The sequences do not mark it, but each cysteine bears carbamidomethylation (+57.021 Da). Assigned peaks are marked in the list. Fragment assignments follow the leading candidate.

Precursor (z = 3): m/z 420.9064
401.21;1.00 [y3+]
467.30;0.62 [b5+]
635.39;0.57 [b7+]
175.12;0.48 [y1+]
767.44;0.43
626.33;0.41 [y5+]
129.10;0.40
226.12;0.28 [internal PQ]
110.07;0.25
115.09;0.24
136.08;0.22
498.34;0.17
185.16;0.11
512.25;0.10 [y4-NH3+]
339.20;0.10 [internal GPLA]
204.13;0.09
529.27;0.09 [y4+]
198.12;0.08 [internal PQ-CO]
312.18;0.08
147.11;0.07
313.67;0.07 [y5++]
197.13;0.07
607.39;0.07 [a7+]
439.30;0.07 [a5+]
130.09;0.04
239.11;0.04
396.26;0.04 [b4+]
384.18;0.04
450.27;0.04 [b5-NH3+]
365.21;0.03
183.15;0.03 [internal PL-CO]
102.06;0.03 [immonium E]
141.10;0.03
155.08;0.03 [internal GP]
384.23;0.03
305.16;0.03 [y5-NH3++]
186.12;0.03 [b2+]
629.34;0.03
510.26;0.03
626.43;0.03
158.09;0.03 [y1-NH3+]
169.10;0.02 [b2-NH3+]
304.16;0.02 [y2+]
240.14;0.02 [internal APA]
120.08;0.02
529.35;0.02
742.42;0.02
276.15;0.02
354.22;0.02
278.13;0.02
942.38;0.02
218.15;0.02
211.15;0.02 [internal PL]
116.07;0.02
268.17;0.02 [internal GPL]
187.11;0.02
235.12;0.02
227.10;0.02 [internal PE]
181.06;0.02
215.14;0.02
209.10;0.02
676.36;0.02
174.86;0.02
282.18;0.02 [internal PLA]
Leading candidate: KGPLAPAPQPER
Match probability: 99%
Modified residues: none; Chemical formula: C56H93N17O16; Calculated monoisotopic mass: 1259.6986 Da; Precursor error: -1.0 ppm; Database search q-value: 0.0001

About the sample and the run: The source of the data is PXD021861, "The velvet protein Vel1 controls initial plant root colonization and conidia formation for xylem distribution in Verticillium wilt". Sample from Verticillium dahliae JR2. The sample: strain: JR2; material: mycelium; medium: potato dextrose medium; time: 72 h growth; extract: GFP-Trap affinity pull-down. Digest: trypsin. Analysis was carried out on Q Exactive HF. Fragment m/z values are singly charged equivalents where a charge could be assigned, and as recorded otherwise.